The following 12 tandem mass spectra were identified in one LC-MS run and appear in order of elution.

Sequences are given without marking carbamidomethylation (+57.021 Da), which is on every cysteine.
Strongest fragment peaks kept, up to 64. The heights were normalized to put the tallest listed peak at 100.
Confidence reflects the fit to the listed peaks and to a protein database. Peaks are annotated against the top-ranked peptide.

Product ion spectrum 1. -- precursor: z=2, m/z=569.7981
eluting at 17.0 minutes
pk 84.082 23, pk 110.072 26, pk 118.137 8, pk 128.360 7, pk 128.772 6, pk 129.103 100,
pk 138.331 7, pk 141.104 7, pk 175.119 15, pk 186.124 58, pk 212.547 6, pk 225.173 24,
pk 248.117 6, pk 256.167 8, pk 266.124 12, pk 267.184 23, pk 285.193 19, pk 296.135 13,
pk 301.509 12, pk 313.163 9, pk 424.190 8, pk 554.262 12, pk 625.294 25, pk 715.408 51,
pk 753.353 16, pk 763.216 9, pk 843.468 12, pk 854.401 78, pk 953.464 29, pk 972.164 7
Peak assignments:
175.12	y1 +R
554.26	y4 +SYE
625.29	y5 +A
753.35	y6 +Q
854.40	y7 +T
953.46	y8 +V
186.12	b2 +GK
285.19	b3 +V
267.18	b3-H2O
84.08	imm. K-NH3
Likeliest peptide: GKVTQASYER
Est. probability: 0.99
Could also be: none in contention
Modified residues: none
Explained intensity: 47%
From protein: Aminopeptidase N (pepN, A0ABY6I5E3)

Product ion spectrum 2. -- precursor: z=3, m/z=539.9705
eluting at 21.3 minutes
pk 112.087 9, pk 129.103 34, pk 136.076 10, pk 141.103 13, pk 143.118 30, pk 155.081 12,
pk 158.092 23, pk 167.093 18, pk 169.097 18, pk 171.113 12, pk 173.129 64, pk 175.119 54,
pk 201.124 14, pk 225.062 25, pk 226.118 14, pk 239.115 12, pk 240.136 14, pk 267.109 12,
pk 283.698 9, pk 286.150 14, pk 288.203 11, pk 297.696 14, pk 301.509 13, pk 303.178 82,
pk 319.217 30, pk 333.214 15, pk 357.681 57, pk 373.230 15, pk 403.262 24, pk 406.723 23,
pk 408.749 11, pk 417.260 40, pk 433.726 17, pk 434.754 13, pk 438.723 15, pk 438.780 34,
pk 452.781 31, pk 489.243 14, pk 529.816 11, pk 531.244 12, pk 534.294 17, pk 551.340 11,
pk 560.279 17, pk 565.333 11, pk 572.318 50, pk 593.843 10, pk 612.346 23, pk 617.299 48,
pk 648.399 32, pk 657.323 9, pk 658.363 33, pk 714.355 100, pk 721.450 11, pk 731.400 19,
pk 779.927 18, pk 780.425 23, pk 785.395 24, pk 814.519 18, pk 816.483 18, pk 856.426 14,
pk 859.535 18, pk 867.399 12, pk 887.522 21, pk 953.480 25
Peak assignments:
175.12	y1 +R
303.18	y3 +AG
489.24	y5 +GE
560.28	y6 +A
617.30	y7 +G
714.36	y8 +P
357.68	y8^2
785.40	y9 +A
856.43	y10 +A
953.48	y11 +P
731.40	y16^2
297.70	b5^2
333.21	b6^2 +A
417.26	b8^2 +PA
452.78	b9^2 +A
529.82	b11^2 +PG
565.33	b12^2 +A
593.84	b13^2 +G
658.36	b14^2 +E
158.09	y1-NH3
286.15	y3-NH3
648.40	b6-NH3
373.23	b7-NH3^2
816.48	b8-NH3
408.75	b8-NH3^2
887.52	b9-NH3
534.29	prec-NH3^3
141.10	int PA-CO
155.08	int PG
169.10	int PA
226.12	int APG
240.14	int PAA
112.09	imm. R-NH3
Likeliest peptide: RIRPAAPAAPGAGEAGR
Est. probability: 0.99
Could also be: none in contention
Modified residues: none
Explained intensity: 58%

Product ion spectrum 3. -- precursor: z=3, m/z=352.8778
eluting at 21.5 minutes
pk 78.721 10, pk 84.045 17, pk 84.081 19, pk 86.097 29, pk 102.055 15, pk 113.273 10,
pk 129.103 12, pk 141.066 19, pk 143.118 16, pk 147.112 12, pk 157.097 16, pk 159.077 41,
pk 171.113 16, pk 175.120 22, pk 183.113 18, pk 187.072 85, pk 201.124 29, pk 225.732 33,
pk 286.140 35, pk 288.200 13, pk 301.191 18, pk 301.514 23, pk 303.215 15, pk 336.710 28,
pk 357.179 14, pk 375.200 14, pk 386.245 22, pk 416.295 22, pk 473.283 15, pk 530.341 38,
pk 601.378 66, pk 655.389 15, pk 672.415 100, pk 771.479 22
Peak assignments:
147.11	y1 +K
303.22	y2 +R
416.30	y3 +I
530.34	y4 +N
601.38	y5 +A
301.19	y5^2
672.42	y6 +A
336.71	y6^2
771.48	y7 +V
386.25	y7^2
157.10	b2 +VG
286.14	b3 +E
655.39	y6-NH3
129.10	a2
143.12	int VA-CO
159.08	int GE-CO
171.11	int VA
187.07	int GE
357.18	int GEVA
84.05	imm. E-H2O
84.08	imm. K-NH3
86.10	imm. L/I
102.06	imm. E
Likeliest peptide: VGEVAANIRK
Est. probability: 0.99
Could also be: none in contention
Modified residues: none
Explained intensity: 77%
From protein: Large ribosomal subunit protein uL6 (rplF, A0ABY6IA43)

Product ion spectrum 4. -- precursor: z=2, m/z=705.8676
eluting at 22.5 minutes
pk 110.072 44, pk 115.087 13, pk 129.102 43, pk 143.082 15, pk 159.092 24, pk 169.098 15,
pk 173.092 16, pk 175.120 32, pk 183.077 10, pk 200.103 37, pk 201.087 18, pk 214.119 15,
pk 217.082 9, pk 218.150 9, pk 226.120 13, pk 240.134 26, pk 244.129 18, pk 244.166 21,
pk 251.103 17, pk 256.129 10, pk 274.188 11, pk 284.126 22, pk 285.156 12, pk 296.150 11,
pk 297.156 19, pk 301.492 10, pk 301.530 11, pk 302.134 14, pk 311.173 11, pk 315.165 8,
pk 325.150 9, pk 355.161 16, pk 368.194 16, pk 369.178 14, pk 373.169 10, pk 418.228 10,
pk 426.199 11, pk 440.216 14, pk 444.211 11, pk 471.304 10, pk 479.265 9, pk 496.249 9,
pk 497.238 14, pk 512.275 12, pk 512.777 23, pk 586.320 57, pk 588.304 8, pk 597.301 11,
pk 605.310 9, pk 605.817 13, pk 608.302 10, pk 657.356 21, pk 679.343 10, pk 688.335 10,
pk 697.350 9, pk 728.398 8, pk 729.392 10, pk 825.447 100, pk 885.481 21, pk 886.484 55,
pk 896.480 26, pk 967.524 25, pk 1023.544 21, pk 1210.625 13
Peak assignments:
218.15	y2 +AK
418.23	y4 +AE
586.32	y6 +PA
657.36	y7 +A
728.40	y8 +A
825.45	y9 +P
896.48	y10 +A
967.52	y11 +A
1210.63	y14 +TAA
605.82	y14^2
201.09	b2 +AE
302.13	b3 +T
373.17	b4 +A
444.21	b5 +A
129.10	y1-H2O
597.30	y14-NH3^2
183.08	b2-H2O
284.13	b3-H2O
355.16	b4-H2O
426.20	b5-H2O
497.24	b6-H2O
173.09	a2
697.35	prec-NH3^2
214.12	int AAA
226.12	int TAA-H2O
240.13	int AAP
244.13	int TAA
285.16	int AAAA
311.17	int AAAP
315.17	int TAAA
369.18	int PAAE
440.22	int PAAEA
Likeliest peptide: AETAAAAPAAPAAEAK
Est. probability: 0.99
Could also be: none in contention
Modified residues: none
Explained intensity: 54%

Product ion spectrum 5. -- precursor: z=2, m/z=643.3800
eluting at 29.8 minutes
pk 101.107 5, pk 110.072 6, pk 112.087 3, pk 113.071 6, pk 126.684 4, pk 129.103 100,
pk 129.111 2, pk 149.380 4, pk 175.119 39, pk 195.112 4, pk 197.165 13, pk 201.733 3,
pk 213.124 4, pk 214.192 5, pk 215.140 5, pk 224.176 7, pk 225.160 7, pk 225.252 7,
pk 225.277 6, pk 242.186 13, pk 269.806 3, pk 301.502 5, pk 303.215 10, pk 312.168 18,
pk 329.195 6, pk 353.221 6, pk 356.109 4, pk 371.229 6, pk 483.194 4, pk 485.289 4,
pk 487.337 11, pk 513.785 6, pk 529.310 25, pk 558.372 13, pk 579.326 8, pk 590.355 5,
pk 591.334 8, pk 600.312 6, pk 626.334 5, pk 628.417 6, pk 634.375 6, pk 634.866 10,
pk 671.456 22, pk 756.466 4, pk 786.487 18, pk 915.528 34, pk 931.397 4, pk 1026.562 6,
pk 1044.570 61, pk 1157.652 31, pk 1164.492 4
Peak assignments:
175.12	y1 +R
303.22	y2 +K
487.34	y4 +AI
558.37	y5 +A
671.46	y6 +L
786.49	y7 +D
915.53	y8 +E
1044.57	y9 +E
1157.65	y10 +L
579.33	y10^2
242.19	b2 +KL
371.23	b3 +E
1026.56	y9-H2O
513.79	y9-H2O^2
224.18	b2-H2O
225.16	b2-NH3
353.22	b3-H2O
101.11	a1
214.19	a2
634.38	prec-H2O^2
634.87	prec-NH3^2
112.09	imm. R-NH3
Likeliest peptide: KLEEDLAAIKR
Est. probability: 0.99
Could also be: none in contention
Modified residues: none
Explained intensity: 55%

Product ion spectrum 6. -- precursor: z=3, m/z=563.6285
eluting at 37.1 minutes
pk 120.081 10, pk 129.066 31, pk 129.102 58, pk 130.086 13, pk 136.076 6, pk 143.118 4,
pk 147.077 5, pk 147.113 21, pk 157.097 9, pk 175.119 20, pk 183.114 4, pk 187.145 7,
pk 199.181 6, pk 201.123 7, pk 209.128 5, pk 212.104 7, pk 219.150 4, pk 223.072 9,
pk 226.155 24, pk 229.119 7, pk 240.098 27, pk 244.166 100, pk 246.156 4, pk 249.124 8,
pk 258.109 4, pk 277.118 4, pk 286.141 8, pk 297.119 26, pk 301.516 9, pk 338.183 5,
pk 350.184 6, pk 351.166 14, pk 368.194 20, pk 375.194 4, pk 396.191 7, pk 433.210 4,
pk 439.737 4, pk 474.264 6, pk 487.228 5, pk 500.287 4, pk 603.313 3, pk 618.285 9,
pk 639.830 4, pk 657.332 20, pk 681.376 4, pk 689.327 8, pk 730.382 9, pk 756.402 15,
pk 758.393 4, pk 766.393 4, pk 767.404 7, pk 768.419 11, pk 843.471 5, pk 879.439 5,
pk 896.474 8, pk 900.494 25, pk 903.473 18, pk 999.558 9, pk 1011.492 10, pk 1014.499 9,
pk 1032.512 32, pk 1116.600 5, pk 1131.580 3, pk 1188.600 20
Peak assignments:
147.11	y1 +K
244.17	y2 +P
730.38	y6
843.47	y7 +I
900.49	y8 +G
999.56	y9 +V
500.29	y9^2
258.11	b2 +EQ
129.10	y1-H2O
130.09	y1-NH3
226.16	y2-H2O
240.10	b2-H2O
297.12	b3-H2O
396.19	b4-H2O
657.33	b12-NH3^2
286.14	int GVE
433.21	int GVEF
487.23	int NTRD
120.08	imm. F
Likeliest peptide: EQGVEFVGINTRDPK
Est. probability: 0.99
Could also be: none in contention
Modified residues: none
Explained intensity: 49%

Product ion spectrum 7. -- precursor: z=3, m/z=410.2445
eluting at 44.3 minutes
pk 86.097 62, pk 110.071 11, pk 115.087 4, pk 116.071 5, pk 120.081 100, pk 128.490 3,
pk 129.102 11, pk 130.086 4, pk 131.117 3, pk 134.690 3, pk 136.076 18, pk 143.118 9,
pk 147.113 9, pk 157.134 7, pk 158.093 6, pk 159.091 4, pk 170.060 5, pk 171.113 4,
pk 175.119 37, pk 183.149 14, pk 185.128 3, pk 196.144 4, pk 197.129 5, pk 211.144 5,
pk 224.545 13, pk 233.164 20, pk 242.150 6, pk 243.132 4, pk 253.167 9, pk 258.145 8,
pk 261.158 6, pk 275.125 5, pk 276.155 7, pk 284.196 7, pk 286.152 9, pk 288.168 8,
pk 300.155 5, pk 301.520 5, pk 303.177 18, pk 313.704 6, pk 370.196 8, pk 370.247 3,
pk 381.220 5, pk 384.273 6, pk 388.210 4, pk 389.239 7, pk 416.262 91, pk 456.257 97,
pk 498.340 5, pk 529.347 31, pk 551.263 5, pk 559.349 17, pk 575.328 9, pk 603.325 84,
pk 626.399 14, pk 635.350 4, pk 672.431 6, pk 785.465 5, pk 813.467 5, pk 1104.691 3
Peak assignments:
175.12	y1 +R
303.18	y2 +Q
416.26	y3 +L
529.35	y4 +I
626.40	y5 +P
313.70	y5^2
456.26	b4
603.33	b5 +F
813.47	b7 +PI
158.09	y1-NH3
286.15	y2-NH3
253.17	b2-NH3
575.33	a5
785.47	a7
183.15	int PI-CO
211.14	int PI
242.15	int LQ
86.10	imm. L/I
120.08	imm. F
Likeliest peptide: IRADFPILQR
Est. probability: 0.99
Could also be: none in contention
Modified residues: none
Explained intensity: 69%

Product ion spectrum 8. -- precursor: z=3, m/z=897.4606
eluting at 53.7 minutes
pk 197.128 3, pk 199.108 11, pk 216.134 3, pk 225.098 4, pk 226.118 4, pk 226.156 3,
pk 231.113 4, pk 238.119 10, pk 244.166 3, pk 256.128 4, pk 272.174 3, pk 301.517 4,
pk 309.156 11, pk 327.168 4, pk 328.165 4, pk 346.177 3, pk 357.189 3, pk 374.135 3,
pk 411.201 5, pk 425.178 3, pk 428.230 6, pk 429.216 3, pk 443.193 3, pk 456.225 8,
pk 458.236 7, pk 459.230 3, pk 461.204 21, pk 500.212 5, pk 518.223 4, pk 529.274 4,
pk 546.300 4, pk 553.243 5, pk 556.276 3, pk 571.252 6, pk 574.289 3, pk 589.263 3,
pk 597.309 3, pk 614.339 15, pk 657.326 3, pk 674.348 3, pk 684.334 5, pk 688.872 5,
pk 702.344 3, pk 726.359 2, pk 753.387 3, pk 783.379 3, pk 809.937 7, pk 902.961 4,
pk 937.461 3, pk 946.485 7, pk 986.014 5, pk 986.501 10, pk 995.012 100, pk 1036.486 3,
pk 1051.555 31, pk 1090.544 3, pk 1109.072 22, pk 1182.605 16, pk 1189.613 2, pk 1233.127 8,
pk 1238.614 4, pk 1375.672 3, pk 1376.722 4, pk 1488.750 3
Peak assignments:
614.34	y5
937.46	y8 +HGE
1376.72	y13
688.87	y13^2
753.39	y14^2 +E
809.94	y15^2 +L
902.96	y17^2 +GE
946.49	y18^2 +S
995.01	y19^2 +P
1051.56	y20^2 +L
1109.07	y21^2 +D
1182.61	y22^2 +F
1233.13	y23^2 +T
226.12	b3 +AGP
327.17	b4 +T
589.26	b6 +FD
702.34	b7 +L
597.31	y5-NH3
726.36	y6-NH3
783.38	y7-NH3
1090.54	y10-NH3
1189.61	y11-NH3
1488.75	y14-NH3
986.01	y19-H2O^2
986.50	y19-NH3^2
309.16	b4-H2O
456.23	b5-H2O
571.25	b6-H2O
684.33	b7-H2O
674.35	a7
199.11	int PT
238.12	int GPT-H2O
256.13	int GPT
328.17	int PTF-H2O
346.18	int PTF
461.20	int PTFD
574.29	int PTFDL
Likeliest peptide: AGPTFDLPSGELELGVGIHGEPGRER
Est. probability: 0.90
Could also be: none in contention
Modified residues: none
Explained intensity: 79%

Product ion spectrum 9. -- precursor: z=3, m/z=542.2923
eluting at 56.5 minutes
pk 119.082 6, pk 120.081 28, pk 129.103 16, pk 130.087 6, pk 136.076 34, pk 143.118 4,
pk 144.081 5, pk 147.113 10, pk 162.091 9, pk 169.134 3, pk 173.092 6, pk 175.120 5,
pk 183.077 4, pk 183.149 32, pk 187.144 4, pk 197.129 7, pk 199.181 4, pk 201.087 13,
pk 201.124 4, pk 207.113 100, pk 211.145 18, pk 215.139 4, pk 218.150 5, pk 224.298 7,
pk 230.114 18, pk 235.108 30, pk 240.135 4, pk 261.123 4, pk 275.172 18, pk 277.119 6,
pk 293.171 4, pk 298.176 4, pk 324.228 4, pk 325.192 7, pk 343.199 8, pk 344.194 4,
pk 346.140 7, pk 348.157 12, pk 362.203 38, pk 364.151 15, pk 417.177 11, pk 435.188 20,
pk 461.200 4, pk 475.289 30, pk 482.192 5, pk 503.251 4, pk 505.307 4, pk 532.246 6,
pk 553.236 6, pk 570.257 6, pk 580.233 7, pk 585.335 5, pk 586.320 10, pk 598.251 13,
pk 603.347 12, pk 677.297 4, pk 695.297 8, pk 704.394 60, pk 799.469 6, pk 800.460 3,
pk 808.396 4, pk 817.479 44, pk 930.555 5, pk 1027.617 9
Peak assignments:
147.11	y1 +K
218.15	y2 +A
275.17	y3 +G
362.20	y4 +S
475.29	y5 +I
603.35	y6 +Q
704.39	y7 +T
817.48	y8 +I
930.56	y9 +I
1027.62	y10 +P
235.11	b2 +SF
364.15	b3 +E
435.19	b4 +A
598.25	b5 +Y
808.40	b7 +PI
129.10	y1-H2O
130.09	y1-NH3
201.12	y2-NH3
344.19	y4-H2O
173.09	y4-NH3^2
585.34	y6-H2O
586.32	y6-NH3
293.17	y6-H2O^2
799.47	y8-H2O
800.46	y8-NH3
505.31	y10-H2O^2
346.14	b3-H2O
417.18	b4-H2O
677.30	b6-H2O
207.11	a2
570.26	a5
183.08	int EA-H2O
183.15	int PI-CO
187.14	int IT-CO
197.13	int IT-H2O
201.09	int EA
211.15	int PI
215.14	int IT
230.11	int TQ
261.12	int YP
277.12	int FE
324.23	int PII
343.20	int ITQ
348.16	int FEA
120.08	imm. F
136.08	imm. Y
Likeliest peptide: SFEAYPIITQISGAK
Est. probability: 0.99
Could also be: none in contention
Modified residues: none
Explained intensity: 88%
From protein: Aromatic amino acid aminotransferase (hisC, A0ABY6I8B5)

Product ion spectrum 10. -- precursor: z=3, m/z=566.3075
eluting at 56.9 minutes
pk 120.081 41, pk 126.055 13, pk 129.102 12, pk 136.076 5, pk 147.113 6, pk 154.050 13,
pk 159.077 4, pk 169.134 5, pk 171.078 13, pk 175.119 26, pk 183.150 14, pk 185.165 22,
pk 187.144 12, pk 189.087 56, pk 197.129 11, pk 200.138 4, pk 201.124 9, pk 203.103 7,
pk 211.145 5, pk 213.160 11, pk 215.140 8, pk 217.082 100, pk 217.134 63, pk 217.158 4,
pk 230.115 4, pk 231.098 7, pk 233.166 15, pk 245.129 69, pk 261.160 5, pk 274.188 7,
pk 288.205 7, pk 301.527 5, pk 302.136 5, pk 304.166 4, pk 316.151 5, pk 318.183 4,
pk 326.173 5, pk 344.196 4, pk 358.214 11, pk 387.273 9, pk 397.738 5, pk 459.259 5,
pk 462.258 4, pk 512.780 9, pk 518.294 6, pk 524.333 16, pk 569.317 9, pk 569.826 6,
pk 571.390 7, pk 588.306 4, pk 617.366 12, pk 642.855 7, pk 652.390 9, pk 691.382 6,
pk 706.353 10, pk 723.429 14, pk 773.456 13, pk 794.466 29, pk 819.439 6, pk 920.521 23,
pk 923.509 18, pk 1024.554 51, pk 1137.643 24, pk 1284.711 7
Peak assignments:
175.12	y1 +R
274.19	y2 +V
387.27	y3 +L
524.33	y4 +H
652.39	y5 +Q
723.43	y6 +A
794.47	y7 +A
397.74	y7^2
923.51	y8 +E
462.26	y8^2
1024.55	y9 +T
512.78	y9^2
1137.64	y10 +I
1284.71	y11 +F
642.86	y11^2
691.38	y12^2 +P
217.08	b2 +SE
316.15	b3 +V
318.18	y5-NH3^2
189.09	a2
169.13	int VP-CO
187.14	int IT-CO
197.13	int VP
203.10	int TE-CO
215.14	int IT
217.13	int PF-CO
231.10	int TE
233.17	int FI-CO
245.13	int PF
261.16	int FI
302.14	int TEA
326.17	int EVP
344.20	int VPF
358.21	int PFI
459.26	int PFIT
588.31	int PFITE
120.08	imm. F
Likeliest peptide: SEVPFITEAAQHLVR
Est. probability: 0.99
Could also be: none in contention
Modified residues: none
Explained intensity: 74%
From protein: Polyprenyl synthetase family protein (OGH68_21310, A0ABY6IDF1)
Apparently also in the isolation window: VLFGVVTELR [z=2] - b2 213.16, y2 288.21, y4 518.29, y5 617.37, y7 773.46, y8 920.52

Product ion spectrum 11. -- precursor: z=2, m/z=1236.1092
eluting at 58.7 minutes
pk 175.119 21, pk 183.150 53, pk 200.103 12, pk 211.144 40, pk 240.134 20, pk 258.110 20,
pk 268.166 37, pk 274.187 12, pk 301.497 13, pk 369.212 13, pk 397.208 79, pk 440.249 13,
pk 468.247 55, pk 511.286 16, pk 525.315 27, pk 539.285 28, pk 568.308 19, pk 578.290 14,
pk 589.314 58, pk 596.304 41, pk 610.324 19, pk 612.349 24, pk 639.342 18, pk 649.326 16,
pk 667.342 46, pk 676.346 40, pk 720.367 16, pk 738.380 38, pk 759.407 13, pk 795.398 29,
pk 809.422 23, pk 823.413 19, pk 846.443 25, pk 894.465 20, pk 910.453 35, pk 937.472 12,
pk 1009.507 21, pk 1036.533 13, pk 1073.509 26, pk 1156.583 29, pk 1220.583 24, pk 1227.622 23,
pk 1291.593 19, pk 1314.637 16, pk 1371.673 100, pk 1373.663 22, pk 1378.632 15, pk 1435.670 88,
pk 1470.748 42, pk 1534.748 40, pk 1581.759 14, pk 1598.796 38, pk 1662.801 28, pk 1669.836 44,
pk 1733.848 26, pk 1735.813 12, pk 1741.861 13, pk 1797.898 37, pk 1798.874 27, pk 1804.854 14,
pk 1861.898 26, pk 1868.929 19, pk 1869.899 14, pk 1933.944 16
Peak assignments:
175.12	y1 +R
274.19	y2 +V
589.31	y5 +PAM[+15.9949]
676.35	y6 +S
823.41	y7 +F
910.45	y8 +S
1073.51	y9 +Y
1220.58	y10 +F
1291.59	y11 +A
1378.63	y12 +S
1435.67	y13 +G
1534.75	y14 +V
1662.80	y15 +Q
1733.85	y16 +A
1804.85	y17 +A
1861.90	y18 +G
240.13	b3 +AAP
539.29	b6 +LGE
610.32	b7 +A
667.34	b8 +G
738.38	b9 +A
809.42	b10 +A
937.47	b11 +Q
1036.53	b12 +V
525.32	y5-CH4SO
612.35	y6-CH4SO
846.44	y8-CH4SO
1009.51	y9-CH4SO
1156.58	y10-CH4SO
1227.62	y11-CH4SO
1371.67	y13-CH4SO
1470.75	y14-CH4SO
1598.80	y15-CH4SO
1669.84	y16-CH4SO
1797.90	y18-CH4SO
1868.93	y19-CH4SO
649.33	b8-H2O
720.37	b9-H2O
511.29	a6
183.15	int PL-CO
200.10	int AQ
211.14	int PL
258.11	int GEA
268.17	int PLG
397.21	int PLGE
468.25	int PLGEA
Likeliest peptide: AAPLGEAGAAQVGSAFYSFSPAM[+15.9949]VR
Est. probability: 0.99
Could also be: none in contention
Modified residues: oxidation on M23
Explained intensity: 82%

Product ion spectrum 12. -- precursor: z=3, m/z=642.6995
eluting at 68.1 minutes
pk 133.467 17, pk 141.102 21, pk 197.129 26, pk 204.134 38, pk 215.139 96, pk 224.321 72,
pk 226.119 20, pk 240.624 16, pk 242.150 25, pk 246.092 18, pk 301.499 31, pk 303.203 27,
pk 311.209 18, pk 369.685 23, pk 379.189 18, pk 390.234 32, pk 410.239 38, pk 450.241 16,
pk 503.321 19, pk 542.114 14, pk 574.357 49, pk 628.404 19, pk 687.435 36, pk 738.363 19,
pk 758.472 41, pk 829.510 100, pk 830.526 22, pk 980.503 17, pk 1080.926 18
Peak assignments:
204.13	y2 +GK
303.20	y3 +V
390.23	y4 +S
503.32	y5 +L
574.36	y6 +A
687.44	y7 +L
758.47	y8 +A
829.51	y9 +A
450.24	b5-H2O
980.50	b10-H2O
215.14	a2
226.12	int PAG
242.15	int AGL
246.09	int MN
410.24	int PAGLA
Likeliest peptide: ELPAGLAMNTVAALALSVGK
Est. probability: 0.90
Could also be: none in contention
Modified residues: none
Explained intensity: 63%

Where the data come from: Taxon: Streptomyces peucetius subsp. caesius. enzyme=trypsin. For these measurements the instrument was Q Exactive HF and fragmentation was done by HCD.